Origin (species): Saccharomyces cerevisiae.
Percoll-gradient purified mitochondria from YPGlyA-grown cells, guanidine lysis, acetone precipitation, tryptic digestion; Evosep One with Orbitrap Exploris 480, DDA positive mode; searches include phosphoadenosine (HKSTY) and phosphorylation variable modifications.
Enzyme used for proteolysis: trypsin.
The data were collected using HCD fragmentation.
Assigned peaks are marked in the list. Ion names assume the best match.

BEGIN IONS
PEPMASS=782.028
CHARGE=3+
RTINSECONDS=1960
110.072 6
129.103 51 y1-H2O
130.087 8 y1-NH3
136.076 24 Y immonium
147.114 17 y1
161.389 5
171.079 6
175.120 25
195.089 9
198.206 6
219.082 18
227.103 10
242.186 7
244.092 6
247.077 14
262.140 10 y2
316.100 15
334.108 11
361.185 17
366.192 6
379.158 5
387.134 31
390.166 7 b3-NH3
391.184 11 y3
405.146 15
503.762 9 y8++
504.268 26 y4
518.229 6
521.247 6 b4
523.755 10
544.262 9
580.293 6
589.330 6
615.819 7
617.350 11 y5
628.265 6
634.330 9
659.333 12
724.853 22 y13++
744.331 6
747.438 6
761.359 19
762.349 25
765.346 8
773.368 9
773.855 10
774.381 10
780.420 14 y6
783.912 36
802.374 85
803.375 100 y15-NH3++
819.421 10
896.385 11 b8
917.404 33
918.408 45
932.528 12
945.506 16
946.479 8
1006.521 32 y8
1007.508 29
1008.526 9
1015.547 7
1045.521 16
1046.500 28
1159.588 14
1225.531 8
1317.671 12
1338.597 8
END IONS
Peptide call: YKDNNSSSPSGSNPEYLIEDK (0.90)
PTMs: none; Molecular formula: C99H150N26O40; Calculated monoisotopic mass: 2343.0503 Da; Matched intensity: 32%